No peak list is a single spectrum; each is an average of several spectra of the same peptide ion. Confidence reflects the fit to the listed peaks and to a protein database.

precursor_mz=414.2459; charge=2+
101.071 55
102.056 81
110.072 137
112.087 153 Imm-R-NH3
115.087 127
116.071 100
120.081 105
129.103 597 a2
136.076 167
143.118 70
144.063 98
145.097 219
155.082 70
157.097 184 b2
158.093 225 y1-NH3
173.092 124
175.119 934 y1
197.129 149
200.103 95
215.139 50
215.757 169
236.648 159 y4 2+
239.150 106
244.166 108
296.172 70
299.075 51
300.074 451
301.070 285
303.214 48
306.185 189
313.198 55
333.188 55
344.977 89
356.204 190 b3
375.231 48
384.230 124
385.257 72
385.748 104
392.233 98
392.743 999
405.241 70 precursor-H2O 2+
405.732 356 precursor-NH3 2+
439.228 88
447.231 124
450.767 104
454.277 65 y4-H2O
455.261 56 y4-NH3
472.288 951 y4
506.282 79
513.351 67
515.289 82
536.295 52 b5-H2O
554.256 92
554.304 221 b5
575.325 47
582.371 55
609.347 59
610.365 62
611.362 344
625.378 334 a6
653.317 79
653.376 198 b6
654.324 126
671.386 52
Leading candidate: GVR[Carbamyl]PTVR
P(correct): 99%
Runners-up: none
Modifications: carbamylation on R3; Explained intensity: 43%; Protein: Large ribosomal subunit protein uL2 (rplB, P60422); Residues: 215-221; Species: Escherichia coli

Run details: The sample analysed here came from Escherichia coli. How were the ions fragmented? By HCD.